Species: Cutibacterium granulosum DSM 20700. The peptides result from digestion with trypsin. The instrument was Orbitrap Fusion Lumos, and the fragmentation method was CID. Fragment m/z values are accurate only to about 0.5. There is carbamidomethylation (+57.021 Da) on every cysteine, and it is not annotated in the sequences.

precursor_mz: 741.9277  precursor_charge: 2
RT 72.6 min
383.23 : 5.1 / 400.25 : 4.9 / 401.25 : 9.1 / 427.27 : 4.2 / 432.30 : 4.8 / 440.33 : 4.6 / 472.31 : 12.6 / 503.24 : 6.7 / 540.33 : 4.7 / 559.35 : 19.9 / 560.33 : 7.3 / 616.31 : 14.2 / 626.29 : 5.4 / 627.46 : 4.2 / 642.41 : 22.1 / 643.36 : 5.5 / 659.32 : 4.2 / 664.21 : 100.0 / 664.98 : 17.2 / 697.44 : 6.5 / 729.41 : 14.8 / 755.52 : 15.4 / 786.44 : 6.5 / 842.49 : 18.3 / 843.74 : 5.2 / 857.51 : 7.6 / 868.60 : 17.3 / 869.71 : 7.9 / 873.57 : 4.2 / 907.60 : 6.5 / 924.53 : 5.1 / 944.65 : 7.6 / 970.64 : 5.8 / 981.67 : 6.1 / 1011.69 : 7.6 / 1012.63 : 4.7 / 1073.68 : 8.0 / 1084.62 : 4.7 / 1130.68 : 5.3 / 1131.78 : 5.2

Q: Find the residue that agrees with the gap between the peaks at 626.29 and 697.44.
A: The separation is 71.15, consistent with alanine (A) at residue mass 71.04.

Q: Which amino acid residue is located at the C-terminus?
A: R = arginine.

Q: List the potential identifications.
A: GVPVCLANLSALLR
Confidence: secure

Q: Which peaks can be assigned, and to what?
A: 401.25: y3; 472.31: y4; 559.35: y5; 786.44: y7; 857.51: y8; 970.64: y9; 1130.68: y10; 664.21: y12 2+; 626.29: b6; 697.44: b7; 924.53: b9; 383.23: y3-H2O; 907.60: b9-NH3; 560.33: y5 isotope

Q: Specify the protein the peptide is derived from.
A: DNA 3'-5' helicase (H641_02222, U1FE45), residues 461 to 474.

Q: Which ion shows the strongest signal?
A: The ion y12 2+ gives the peak at m/z 664.21; it corresponds to the last 12 residues (PVCLANLSALLR), charge 2+.

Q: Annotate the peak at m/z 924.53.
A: The annotation at m/z 924.53 is b9, which stands for the first 9 residues (GVPVCLANL), charge 1+.